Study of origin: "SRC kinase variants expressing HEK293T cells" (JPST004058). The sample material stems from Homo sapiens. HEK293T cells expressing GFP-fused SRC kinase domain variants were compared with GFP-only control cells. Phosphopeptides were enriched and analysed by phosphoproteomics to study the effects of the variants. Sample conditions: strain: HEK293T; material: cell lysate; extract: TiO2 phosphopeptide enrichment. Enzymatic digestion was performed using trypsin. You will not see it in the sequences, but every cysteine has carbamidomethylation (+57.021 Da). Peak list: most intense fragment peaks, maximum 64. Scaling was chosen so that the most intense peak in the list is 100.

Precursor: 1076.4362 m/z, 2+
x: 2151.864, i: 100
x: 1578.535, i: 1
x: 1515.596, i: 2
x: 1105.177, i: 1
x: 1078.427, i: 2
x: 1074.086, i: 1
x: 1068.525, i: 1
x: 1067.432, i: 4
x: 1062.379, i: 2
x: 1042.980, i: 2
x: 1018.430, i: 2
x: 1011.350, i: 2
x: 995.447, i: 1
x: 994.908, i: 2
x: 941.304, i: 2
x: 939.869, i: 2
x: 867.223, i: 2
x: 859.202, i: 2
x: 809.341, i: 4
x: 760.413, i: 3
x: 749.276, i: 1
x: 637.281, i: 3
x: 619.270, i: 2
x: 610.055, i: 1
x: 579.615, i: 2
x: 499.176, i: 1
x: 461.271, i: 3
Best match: YLSADSGDADDS[Phospho]DADLGSAVK - fairly high
Modifications: phosphorylation on S12
Elemental formula: C84H131N22O42P
Error: +2.3 ppm
Explained intensity: 80%
Protein match: Transcription termination factor 1 (TTF1, Q15361)
Protein's organism: Homo sapiens
Observed mass: 2150.858 Da
Explained peaks: {"y5": 461.27, "b6-H2O": 619.27, "b6": 637.28, "y8": 760.41, "b8": 809.34, "y20^2": 994.91, "parent-H2O^2": 1067.43, "y15": 1515.60, "b15": 1578.54, "parent": 2151.86}